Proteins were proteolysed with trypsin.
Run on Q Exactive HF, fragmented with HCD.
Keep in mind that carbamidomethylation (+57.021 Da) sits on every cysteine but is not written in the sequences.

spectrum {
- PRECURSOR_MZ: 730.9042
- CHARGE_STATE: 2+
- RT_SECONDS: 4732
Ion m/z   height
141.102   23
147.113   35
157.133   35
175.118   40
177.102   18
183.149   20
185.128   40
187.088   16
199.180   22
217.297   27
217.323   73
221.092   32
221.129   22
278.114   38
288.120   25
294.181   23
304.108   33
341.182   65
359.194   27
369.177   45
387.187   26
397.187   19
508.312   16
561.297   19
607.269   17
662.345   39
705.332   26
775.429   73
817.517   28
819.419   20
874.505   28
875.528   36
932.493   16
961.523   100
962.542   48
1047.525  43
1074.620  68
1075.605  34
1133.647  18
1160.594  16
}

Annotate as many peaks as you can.
175.118,y1
561.297,y5
662.345,y6
775.429,y7
874.505,y8
961.523,y9
1074.620,y10
288.120,b3
387.187,b4
369.177,b4-H2O
359.194,a4

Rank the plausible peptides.
ETGVISVLTTGLDR [99%]

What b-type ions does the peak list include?
b3 and b4.

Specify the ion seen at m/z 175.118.
Peak m/z 175.118 -> y1: the last residue (R), charge 1+.

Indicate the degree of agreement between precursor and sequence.
m/z calculated: 730.9014. Resulting error: +3.8 ppm.